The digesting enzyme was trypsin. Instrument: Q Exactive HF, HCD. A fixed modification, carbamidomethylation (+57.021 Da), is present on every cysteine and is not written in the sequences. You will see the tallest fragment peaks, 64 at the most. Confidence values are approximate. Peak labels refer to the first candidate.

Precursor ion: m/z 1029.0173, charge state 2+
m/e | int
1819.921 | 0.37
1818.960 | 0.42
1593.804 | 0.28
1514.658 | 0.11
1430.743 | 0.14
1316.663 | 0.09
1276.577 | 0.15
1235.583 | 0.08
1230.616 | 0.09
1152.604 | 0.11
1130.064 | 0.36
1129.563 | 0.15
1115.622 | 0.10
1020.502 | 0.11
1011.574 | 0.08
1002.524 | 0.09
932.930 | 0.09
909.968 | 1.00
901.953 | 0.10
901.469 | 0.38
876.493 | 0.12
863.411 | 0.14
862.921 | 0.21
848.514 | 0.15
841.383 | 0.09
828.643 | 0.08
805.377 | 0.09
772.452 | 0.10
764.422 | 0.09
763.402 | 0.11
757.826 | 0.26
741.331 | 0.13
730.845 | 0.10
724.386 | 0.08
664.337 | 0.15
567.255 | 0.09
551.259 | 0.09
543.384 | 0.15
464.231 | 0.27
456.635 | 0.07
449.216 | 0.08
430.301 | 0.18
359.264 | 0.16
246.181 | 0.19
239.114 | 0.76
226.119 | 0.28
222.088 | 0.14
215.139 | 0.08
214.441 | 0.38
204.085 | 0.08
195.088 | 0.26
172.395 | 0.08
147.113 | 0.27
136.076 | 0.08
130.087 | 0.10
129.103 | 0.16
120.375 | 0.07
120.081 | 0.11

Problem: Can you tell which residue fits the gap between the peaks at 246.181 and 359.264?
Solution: Measured gap 113.083 versus residue mass 113.084: a match to leucine or isoleucine (L/I).

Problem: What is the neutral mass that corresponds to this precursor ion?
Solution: Using (m/z − 1.00728) × 2, the mass is 2056.020 Da.

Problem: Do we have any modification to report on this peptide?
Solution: No.

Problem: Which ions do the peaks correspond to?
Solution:
* 147.113 = y_1 +K
* 246.181 = y_2 +V
* 359.264 = y_3 +L
* 430.301 = y_4 +A
* 543.384 = y_5 +I
* 772.452 = y_7 +ND
* 1115.622 = y_10 +TIE
* 1430.743 = y_13 +NSN
* 1593.804 = y_14 +Y
* 909.968 = y_16 2+ +PQ
* 239.114 = b_2 +TH
* 464.231 = b_4 +PQ
* 741.331 = b_6 +YN
* 1514.658 = b_13
* 757.826 = b_13 2+
* 129.103 = y_1-H2O
* 130.087 = y_1-NH3
* 841.383 = b_15-NH3 2+
* 1020.502 = precursor-NH3 2+
* 215.139 = internal TI
* 226.119 = internal PQ
* 136.076 = imm. Y

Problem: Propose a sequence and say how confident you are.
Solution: THPQYNSNTIENDIALVK (confidence 0.99)

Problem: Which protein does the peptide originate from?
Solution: chymotrypsin (ctrb.3, Q561U4), residues 110 to 127.

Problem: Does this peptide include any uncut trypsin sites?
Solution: No, none.